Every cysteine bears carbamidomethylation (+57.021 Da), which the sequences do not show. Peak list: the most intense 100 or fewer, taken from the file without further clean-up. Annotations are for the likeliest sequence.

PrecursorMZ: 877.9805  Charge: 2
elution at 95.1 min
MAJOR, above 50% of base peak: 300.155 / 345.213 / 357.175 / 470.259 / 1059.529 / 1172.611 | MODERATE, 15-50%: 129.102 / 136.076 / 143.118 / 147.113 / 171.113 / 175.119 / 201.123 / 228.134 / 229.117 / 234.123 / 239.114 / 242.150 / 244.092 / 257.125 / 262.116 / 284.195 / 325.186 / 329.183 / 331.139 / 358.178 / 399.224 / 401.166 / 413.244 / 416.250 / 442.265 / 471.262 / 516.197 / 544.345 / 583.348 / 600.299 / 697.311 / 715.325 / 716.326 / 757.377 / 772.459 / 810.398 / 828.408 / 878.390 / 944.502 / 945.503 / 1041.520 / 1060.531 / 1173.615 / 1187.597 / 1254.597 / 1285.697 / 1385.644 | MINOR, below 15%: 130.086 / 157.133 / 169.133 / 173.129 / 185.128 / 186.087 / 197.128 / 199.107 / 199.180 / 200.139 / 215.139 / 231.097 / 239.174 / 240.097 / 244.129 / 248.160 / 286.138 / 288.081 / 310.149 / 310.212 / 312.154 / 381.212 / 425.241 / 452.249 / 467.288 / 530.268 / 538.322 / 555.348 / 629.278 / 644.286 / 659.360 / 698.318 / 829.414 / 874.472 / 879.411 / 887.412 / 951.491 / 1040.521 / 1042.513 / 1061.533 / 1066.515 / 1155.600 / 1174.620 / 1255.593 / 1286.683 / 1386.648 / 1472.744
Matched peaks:
  129.102 y1-H2O+
  130.086 y1-NH3+
  143.118 a2+
  147.113 y1+
  171.113 b2+
  248.160 y2+
  284.195 b3+
  286.138 int(LN[Deamidated]G)
  288.081 int(N[Deamidated]GD)
  300.155 int(IDA)
  345.213 y3+
  381.212 b4-H2O+
  399.224 b4+
  401.166 int(LN[Deamidated]GD)
  416.250 y4+
  442.265 a5+
  452.249 b5-H2O+
  470.259 b5+
  471.262 b5+ 13C
  530.268 y10++
  544.345 y5+
  555.348 a6+
  583.348 b6+
  772.459 y7+
  944.502 y9+
  945.503 y9+ 13C
  1041.520 y10-H2O+
  1059.529 y10+
  1060.531 y10+ 13C
  1061.533 y10+ 13C2
  1172.611 y11+
  1173.615 y11+ 13C
  1174.620 y11+ 13C2
  1285.697 y12+
Best match: GIIDAILN[Deamidated]GDIDKAPTK
P(correct): 0.99
Modifications: deamidation on N8
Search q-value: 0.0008

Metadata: The digestion used trypsin. The experiment used Q Exactive HF as its mass spectrometer.